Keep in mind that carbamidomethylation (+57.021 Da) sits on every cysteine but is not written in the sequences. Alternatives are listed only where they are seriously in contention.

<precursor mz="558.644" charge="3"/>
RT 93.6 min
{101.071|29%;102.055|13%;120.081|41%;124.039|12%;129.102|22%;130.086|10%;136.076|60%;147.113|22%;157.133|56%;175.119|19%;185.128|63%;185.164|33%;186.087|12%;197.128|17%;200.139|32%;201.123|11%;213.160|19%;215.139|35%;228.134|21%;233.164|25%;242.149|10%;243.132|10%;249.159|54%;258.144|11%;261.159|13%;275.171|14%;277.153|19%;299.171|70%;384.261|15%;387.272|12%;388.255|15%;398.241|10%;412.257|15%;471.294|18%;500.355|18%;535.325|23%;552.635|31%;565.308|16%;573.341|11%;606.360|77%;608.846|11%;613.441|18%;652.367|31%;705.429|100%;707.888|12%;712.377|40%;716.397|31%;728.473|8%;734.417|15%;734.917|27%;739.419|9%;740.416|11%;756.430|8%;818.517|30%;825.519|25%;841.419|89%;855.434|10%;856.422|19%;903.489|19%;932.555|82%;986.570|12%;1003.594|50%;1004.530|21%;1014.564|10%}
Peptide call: unassigned
Measured neutral mass: 1672.910 Da

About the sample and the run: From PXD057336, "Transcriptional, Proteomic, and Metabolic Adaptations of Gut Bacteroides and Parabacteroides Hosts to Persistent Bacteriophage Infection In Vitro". Protease: trypsin. Instrument and fragmentation method: Orbitrap Exploris 480, HCD.